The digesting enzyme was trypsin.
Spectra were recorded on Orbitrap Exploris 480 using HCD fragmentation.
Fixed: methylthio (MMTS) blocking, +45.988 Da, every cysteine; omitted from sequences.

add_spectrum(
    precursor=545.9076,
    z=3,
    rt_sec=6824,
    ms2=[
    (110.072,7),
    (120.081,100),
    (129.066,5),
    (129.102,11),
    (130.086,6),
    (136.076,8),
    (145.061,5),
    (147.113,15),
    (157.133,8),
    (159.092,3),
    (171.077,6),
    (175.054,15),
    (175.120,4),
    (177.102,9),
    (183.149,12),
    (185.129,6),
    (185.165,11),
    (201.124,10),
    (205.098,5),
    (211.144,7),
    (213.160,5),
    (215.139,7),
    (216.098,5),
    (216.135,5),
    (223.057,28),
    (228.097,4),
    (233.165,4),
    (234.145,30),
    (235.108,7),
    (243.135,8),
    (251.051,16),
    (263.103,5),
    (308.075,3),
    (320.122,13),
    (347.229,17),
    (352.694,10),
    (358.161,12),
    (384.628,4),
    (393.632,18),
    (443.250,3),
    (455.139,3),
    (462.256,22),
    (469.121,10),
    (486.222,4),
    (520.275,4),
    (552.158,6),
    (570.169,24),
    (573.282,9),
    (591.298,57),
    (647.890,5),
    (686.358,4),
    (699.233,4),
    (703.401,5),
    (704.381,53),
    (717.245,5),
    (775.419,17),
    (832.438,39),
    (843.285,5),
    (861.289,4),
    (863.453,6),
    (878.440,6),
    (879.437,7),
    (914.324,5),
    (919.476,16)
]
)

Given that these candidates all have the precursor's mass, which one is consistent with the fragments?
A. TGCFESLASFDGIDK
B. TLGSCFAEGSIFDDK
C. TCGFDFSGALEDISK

Option: C; peptide: TCGFDFSGALEDISK.

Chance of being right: 0.99
Fragment ions: 120.081 Imm-F; 129.066 internal GA; 129.102 y1-H2O+; 130.086 y1-NH3+; 145.061 internal SG; 147.113 y1+; 157.133 internal AL-CO; 177.102 internal GF-CO; 185.129 internal AL; 201.124 internal IS; 205.098 internal GF; 215.139 internal LE-CO; 216.098 internal SGA; 216.135 y2-H2O+; 223.057 a2+; 234.145 y2+; 235.108 internal FS; 243.135 internal LE; 251.051 b2+; 263.103 internal FD; 308.075 b3+; 320.122 internal GFD; 347.229 y3+; 352.694 y6++; 358.161 internal LED; 455.139 b4+; 462.256 y4+; 469.121 internal CGFD; 552.158 b5-H2O+; 570.169 b5+; 573.282 y5-H2O+; 591.298 y5+; 699.233 b6-H2O+; 704.381 y6+; 775.419 y7+; 832.438 y8+; 843.285 b8-H2O+; 861.289 b8+; 914.324 b9-H2O+; 919.476 y9+